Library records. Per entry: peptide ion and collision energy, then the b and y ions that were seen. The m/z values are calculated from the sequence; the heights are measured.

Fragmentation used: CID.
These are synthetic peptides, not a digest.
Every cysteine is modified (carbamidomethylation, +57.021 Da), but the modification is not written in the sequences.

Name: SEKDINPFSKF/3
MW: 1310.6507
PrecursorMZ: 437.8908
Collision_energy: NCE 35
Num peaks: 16
166.086 4 y1
217.082 10 b2
313.171 100 y5++
344.169 33 b6++
345.177 2 b3
370.192 5 y6++
381.213 13 y3
392.695 7 b7++
426.734 18 y7++
460.204 5 b4
466.230 3 b8++
528.282 10 y4
548.295 12 y9++
573.288 13 b5
625.334 55 y5
687.331 26 b6

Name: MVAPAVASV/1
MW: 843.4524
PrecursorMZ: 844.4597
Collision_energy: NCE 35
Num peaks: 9
302.153 1 b3
375.224 1 y4
399.206 4 b4
470.243 15 b5
543.314 100 y6
569.312 55 b6
614.351 40 y7
640.349 66 b7
727.381 35 b8

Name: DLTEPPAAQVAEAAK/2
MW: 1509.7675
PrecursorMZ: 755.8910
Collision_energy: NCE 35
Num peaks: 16
330.166 2 b3
459.209 7 b4
478.264 2 y10++
489.267 1 y5
526.790 100 y11++
588.335 1 y6
591.312 2 y12++
641.836 10 y13++
716.394 2 y7
724.351 2 b7
787.431 2 y8
795.388 1 b8
955.521 5 y10
1052.573 70 y11
1181.616 3 y12
1364.669 1 b14

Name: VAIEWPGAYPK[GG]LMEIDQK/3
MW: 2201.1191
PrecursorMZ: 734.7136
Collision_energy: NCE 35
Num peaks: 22
275.171 2 y2
284.197 2 b3
413.239 4 b4
503.282 1 y4
599.319 12 b5
608.324 22 y9++
632.325 2 y5
689.855 5 y10++
696.372 2 b6
725.374 1 y11++
753.393 3 b7
763.365 3 y6
802.411 100 y13++
824.430 2 b8
876.450 2 y7
895.451 22 y14++
959.972 14 y15++
964.485 4 b16++
987.493 6 b9
1016.514 12 y16++
1052.033 4 y17++
1215.640 2 y9

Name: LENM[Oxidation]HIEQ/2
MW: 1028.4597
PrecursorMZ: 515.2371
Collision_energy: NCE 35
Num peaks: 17
147.076 8 y1
243.134 35 b2
276.119 12 y2
357.177 3 b3
377.681 2 b6++
389.203 5 y3
394.174 6 y6++
442.203 22 b7++
458.695 9 y7++
504.212 5 b4
526.262 8 y4
641.271 19 b5
673.297 5 y5
754.355 54 b6
787.340 87 y6
883.398 100 b7
916.383 8 y7

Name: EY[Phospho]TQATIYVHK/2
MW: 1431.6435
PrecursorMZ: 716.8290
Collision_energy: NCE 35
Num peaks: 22
284.172 11 y2
330.197 1 y5++
373.080 5 b2
380.721 5 y6++
383.240 15 y3
474.127 4 b3
530.793 15 y9++
546.303 100 y4
602.186 7 b4
643.776 4 b10++
652.308 12 y10++
659.388 41 y5
673.223 13 b5
760.435 60 y6
774.271 2 b6
831.472 33 y7
887.355 10 b7
959.531 10 y8
1050.418 6 b8
1060.579 18 y9
1149.486 4 b9
1286.545 7 b10

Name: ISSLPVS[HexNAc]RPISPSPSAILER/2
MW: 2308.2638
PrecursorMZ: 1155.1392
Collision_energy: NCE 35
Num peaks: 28
417.246 2 y3
530.330 2 y4
601.367 3 y5
633.856 1 y12++
688.399 1 y6
711.907 2 y13++
719.401 1 b12++
785.452 8 y7
854.959 1 b15++
856.963 6 y14++
872.484 3 y8
906.497 2 y15++
955.023 21 y16++
969.536 25 y9
1011.565 11 y17++
1043.573 7 b8
1055.081 27 y18++
1056.568 20 y10
1098.597 2 y19++
1140.626 34 b9
1169.652 2 y11
1253.710 5 b10
1266.705 100 y12
1340.742 4 b11
1524.827 5 b13
1708.912 1 b15
1779.949 1 b16
1893.033 4 b17

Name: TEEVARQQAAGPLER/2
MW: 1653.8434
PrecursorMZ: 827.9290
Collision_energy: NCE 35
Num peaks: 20
360.140 3 b3
459.209 2 b4
514.298 7 y4
563.310 4 y10++
571.320 15 y5
598.828 3 y11++
642.357 15 y6
648.363 47 y12++
686.347 11 b6
713.394 100 y7
777.405 4 y14++
814.405 4 b7
841.453 8 y8
942.464 9 b8
969.511 21 y9
1013.501 11 b9
1084.538 19 b10
1141.560 15 b11
1351.696 4 b13
1480.739 24 b14

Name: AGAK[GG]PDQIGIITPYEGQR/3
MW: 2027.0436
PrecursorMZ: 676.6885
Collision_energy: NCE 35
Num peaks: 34
360.199 4 y3
375.182 25 y6++
425.706 27 y7++
442.241 16 b4
448.235 2 b8++
476.746 5 b9++
482.248 9 y8++
489.242 5 y4
533.288 23 b10++
539.294 4 b5
567.301 6 y10++
589.830 68 b11++
623.843 3 y11++
640.354 69 b12++
652.305 8 y5
654.321 4 b6
749.358 100 y6
770.412 2 b14++
782.379 4 b7
793.912 14 y14++
834.933 6 b15++
850.405 63 y7
863.444 1 b16++
895.463 6 b8
914.981 6 y15++
927.473 3 b17++
950.500 2 y16++
952.485 5 b9
963.489 18 y8
1065.569 12 b10
1076.573 1 y9
1133.595 2 y10
1178.653 6 b11
1279.700 4 b12

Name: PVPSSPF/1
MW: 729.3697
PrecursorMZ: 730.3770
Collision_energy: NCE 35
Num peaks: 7
263.139 10 y2
350.171 7 y3
381.213 1 b4
468.245 26 b5
534.256 100 y5
565.298 2 b6
633.324 1 y6

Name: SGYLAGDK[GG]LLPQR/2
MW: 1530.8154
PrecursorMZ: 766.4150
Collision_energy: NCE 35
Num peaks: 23
303.178 3 y2
308.124 5 b3
400.230 100 y3
421.208 3 b4
492.245 7 b5
513.314 32 y4
520.796 1 y8++
556.315 4 y9++
612.857 7 y10++
626.398 11 y5
664.294 5 b7
694.388 6 y11++
722.899 2 y12++
868.536 11 y6
906.432 5 b8
983.563 6 y7
1019.516 19 b9
1040.585 37 y8
1111.622 17 y9
1132.600 85 b10
1224.706 1 y10
1229.652 1 b11
1357.711 4 b12

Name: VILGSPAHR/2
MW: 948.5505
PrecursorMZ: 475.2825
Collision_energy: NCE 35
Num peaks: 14
175.119 4 y1
213.160 35 b2
240.638 3 y4++
284.154 3 y5++
312.178 5 y2
326.244 9 b3
369.206 94 y7++
383.215 4 y3
425.748 18 y8++
480.268 12 y4
567.300 14 y5
624.321 61 y6
737.405 100 y7
775.446 4 b8

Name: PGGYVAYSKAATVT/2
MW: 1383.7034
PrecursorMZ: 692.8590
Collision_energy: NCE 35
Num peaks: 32
212.103 5 b3
219.134 3 y2
320.182 6 y3
375.166 36 b4
391.219 3 y4
456.245 4 y9++
462.256 2 y5
474.235 73 b5
497.753 3 b10++
505.779 2 y10++
533.272 8 b11++
545.272 81 b6
583.796 22 b12++
587.311 42 y11++
590.351 18 y6
615.822 12 y12++
633.330 63 b13++
644.333 4 y13++
677.383 28 y7
708.335 100 b7
795.367 27 b8
840.446 54 y8
911.483 75 y9
923.462 12 b9
994.499 10 b10
1010.552 23 y10
1065.536 37 b11
1166.584 23 b12
1173.615 14 y11
1230.636 3 y12
1265.652 3 b13
1287.658 3 y13

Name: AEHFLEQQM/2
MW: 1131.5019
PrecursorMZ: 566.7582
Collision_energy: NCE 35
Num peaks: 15
243.111 1 b4++
278.117 12 y2
338.146 5 b3
406.175 10 y3
428.203 18 b7++
485.214 7 b4
492.233 100 b8++
535.218 12 y4
598.298 25 b5
648.302 2 y5
727.341 38 b6
795.371 4 y6
855.400 36 b7
932.429 1 y7
983.458 22 b8